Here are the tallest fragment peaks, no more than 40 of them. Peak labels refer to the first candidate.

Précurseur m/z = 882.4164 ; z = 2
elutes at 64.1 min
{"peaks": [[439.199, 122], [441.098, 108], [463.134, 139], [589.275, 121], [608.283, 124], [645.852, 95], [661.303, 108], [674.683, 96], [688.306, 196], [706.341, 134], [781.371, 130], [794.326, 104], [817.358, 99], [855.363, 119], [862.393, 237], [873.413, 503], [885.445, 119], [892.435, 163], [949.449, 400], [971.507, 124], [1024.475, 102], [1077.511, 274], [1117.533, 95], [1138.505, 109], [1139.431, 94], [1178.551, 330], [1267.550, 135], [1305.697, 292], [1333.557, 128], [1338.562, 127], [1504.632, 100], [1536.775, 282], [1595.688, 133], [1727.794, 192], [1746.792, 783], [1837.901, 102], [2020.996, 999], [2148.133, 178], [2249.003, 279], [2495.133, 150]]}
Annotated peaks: y5 at 608.283, y8 at 892.435, y9 at 949.449, y10 at 1077.511, y11 at 1178.551, b3 at 439.199, b7-NH3 at 855.363, prec-H2O(2+) at 873.413
Top hit: QFYFTQGGNLM(ox)SQAR
Match confidence: 90%
Not ruled out: -
Precursor mass error: +4.8 ppm | Matched intensity: 25% | Bond coverage: 6 of 14 | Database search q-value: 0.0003 | Taxon: Homo sapiens | Precursor neutral mass: 1762.818 Da

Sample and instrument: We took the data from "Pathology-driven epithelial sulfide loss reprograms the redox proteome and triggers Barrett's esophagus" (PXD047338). The biological source of the sample is Homo sapiens. Biopsies lysed in HEN buffer with NBF-Cl; persulfidated proteins enriched (dimedone-based switch) or total proteome after methanol/chloroform precipitation; trypsin digestion, HLB desalting; nanoLC C18 gradient, timsTOF Pro 2 PASEF DDA; PEAKS Online. Recorded for this sample: material: esophageal biopsy. Protease for the digest: trypsin. The instrument in this experiment was timsTOF Pro 2.